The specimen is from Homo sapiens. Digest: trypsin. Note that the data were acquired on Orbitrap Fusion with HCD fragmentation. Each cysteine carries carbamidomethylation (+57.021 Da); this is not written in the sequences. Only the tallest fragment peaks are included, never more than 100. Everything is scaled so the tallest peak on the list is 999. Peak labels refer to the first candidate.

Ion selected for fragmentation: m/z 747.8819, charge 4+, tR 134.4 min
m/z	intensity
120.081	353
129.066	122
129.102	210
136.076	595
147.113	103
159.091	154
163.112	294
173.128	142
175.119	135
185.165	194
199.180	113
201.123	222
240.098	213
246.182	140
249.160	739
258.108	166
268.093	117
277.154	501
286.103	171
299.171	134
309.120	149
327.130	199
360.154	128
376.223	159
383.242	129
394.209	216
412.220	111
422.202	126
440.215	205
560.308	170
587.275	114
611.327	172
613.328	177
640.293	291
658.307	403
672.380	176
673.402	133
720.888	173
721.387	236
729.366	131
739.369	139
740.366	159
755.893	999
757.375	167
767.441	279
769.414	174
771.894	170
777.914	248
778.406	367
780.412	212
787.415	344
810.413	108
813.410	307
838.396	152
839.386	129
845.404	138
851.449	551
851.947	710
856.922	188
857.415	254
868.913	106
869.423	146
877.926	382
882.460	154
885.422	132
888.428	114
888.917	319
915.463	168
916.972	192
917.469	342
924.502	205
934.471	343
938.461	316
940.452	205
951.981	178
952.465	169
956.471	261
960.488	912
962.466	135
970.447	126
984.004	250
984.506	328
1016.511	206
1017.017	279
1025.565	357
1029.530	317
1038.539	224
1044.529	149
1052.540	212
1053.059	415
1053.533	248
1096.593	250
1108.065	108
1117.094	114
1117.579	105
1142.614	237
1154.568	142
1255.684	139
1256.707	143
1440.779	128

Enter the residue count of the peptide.
Peptide length = 26 residues.

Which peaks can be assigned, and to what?
mz,ion
147.11,y1
246.18,y2
383.24,y3
611.33,y5
767.44,y6
882.46,y7
1029.53,y8
1142.61,y9
1255.68,y10
1440.78,y12
720.89,y12(2+)
777.91,y13(2+)
851.45,y14(2+)
916.97,y15(2+)
960.49,y16(2+)
1017.02,y17(2+)
1052.54,y18(2+)
258.11,b2
587.28,b5
658.31,b6
757.38,b7
885.42,b8
956.47,b9
129.10,y1-H2O
769.41,y13-NH3(2+)
951.98,y16-NH3(2+)
1108.07,y19-NH3(2+)
240.10,b2-H2O
327.13,b3-H2O
440.22,b4-H2O
640.29,b6-H2O
739.37,b7-H2O
938.46,b9-H2O
299.17,AVQ internal
120.08,imm. F
721.39,y12(2+) iso1
851.95,y14(2+) iso1
917.47,y15(2+) iso1

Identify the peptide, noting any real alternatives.
1. EQSIEAVQAISMFNGQLLFDRPMHVK - 99%

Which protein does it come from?
Heterogeneous nuclear ribonucleoprotein M (HNRNPM, P52272), residues 252 to 277.